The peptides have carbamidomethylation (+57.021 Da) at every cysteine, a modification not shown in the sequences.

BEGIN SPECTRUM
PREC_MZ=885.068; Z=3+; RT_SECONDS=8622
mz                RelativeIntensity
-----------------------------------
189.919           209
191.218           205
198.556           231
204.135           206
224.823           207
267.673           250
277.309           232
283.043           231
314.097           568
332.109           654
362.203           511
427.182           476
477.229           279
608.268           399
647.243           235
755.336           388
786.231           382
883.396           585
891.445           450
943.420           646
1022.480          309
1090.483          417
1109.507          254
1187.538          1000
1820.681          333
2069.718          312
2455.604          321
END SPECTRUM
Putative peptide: DDTLPGHFPGAINMPFTSFMDASGK - probable, 90%
Mods: none
Molecular formula: C118H173N29O37S2
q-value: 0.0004
Identified fragments: 1187.538 -> y11, 332.109 -> b3, 943.420 -> y9, 883.396 -> b8, 314.097 -> b3-H2O, 362.203 -> y4, 427.182 -> b4-H2O, 1090.483 -> y10, 608.268 -> y6, 755.336 -> y7, 477.229 -> y5, 204.135 -> y2

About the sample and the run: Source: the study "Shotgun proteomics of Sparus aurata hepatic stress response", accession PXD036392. organism=Sparus aurata. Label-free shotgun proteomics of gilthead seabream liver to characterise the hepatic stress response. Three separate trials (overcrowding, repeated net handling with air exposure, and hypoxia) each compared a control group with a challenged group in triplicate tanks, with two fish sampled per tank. Experimental condition: material: liver; trial: net handling; time: 45 days. The digest was prepared with trypsin. Instrument: Q Exactive.